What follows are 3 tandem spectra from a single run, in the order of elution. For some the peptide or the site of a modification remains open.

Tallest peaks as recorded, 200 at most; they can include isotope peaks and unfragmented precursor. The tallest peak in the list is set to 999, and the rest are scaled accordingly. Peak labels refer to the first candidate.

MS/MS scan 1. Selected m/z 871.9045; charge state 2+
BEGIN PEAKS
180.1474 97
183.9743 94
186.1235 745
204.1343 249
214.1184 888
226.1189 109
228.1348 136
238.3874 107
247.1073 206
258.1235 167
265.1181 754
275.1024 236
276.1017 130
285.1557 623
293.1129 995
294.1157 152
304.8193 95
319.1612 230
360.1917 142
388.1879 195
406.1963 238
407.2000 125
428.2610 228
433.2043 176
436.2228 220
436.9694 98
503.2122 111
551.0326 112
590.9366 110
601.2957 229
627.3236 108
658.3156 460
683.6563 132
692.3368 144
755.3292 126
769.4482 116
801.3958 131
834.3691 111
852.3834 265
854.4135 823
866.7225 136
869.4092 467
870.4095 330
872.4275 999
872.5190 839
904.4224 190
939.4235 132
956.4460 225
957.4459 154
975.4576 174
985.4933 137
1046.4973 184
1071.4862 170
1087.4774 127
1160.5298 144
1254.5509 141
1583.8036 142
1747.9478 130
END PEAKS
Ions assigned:
a2 265.1181
b2-H2O 275.1024
b2 293.1129
b2 13C 294.1157
b3-H2O 388.1879
b3 406.1963
b3 13C 407.2000
y4 436.2228
y6 692.3368
y8-CH4SO 904.4224
y9-CH4SO 975.4576
y10-CH4SO 1046.4973
y11-CH4SO 1160.5298
Leading candidate: EYILNAAEM[Oxidation]QQSMAK [probable]
PTMs: oxidation on M9; Cleavages seen: 4 of 14; Protein match: Glutamyl-tRNA reductase (hemA, Q93ST4); Order taken from the database: E1-Y2, L4-M9, S12-K15

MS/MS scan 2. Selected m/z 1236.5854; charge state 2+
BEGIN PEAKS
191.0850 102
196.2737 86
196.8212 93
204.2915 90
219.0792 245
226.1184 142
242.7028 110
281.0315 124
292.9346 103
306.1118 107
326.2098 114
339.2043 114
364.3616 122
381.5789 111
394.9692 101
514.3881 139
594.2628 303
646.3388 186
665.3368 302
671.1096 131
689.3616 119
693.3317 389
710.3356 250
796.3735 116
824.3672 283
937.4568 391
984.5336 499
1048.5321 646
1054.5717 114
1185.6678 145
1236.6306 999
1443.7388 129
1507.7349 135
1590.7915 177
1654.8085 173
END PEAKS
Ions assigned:
a2 191.0850
b2 219.0792
b3 306.1118
internal LPQ 339.2043
y6-CH4SO 646.3388
y6 710.3356
y9-CH4SO 984.5336
y9 1048.5321
y14-CH4SO 1443.7388
y14 1507.7349
y15-CH4SO 1590.7915
y15 1654.8085
Leading candidate: M[Oxidation]ASIDGQVFGSDSLPQLSEM[Oxidation]LSK [probable]
PTMs: oxidation on M1 and oxidation on M20; Cleavages seen: 6 of 22; Protein match: Large ribosomal subunit protein uL10 (rplJ, Q8KG17); Order taken from the database: M1-A2, I4-V8, G10-L14, P15-L17, S18-K23

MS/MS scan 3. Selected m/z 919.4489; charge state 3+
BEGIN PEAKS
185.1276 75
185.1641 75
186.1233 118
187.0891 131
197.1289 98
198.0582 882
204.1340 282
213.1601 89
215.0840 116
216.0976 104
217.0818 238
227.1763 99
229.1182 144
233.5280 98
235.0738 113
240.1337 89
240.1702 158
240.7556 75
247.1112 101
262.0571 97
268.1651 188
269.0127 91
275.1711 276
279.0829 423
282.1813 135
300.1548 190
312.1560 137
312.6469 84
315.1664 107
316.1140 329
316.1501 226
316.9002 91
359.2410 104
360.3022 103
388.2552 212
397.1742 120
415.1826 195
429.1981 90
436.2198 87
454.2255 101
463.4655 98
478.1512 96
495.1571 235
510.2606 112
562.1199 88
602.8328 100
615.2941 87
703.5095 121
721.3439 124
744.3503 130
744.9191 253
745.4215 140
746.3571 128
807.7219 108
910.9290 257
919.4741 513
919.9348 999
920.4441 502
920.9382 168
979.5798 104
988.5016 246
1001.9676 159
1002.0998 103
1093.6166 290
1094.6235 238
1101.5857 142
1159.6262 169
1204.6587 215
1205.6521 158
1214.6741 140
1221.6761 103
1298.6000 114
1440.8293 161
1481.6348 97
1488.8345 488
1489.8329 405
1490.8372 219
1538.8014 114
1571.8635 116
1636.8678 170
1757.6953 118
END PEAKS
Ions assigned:
y2-H2O 186.1233
y2 204.1340
b2-CH4SO 215.0840
internal PGI 268.1651
y3 275.1711
b2 279.0829
internal IDA 300.1548
internal DAE 316.1140
internal SEV 316.1501
y4 388.2552
internal DAEV 415.1826
internal IDAE 429.1981
b4 495.1571
y12-NH3^2 602.8328
y15^2 744.9191
y15^2 13C 745.4215
y9 979.5798
y11 1093.6166
y11 13C 1094.6235
y12-NH3 1204.6587
y12-NH3 13C 1205.6521
y12 1221.6761
y15 1488.8345
y15 13C 1489.8329
y15 13C2 1490.8372
y16-CH4SO 1571.8635
Leading candidate: MM[Oxidation]SEVIDAEVM[Oxidation]PGIQGGPLMHIIAGK [likely] / M[Oxidation]MSEVIDAEVM[Oxidation]PGIQGGPLMHIIAGK [unlikely]
Same sequence; the site is what is uncertain.
Protein match: Serine hydroxymethyltransferase (glyA, Q8KC36)

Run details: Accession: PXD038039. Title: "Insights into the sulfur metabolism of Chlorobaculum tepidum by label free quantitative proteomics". The sample is from Chlorobaculum tepidum TLS. Experimental condition: material: whole cell lysate; time: 20 hours post incubation. Protease used: trypsin. The technique used to fragment the peptides was HCD.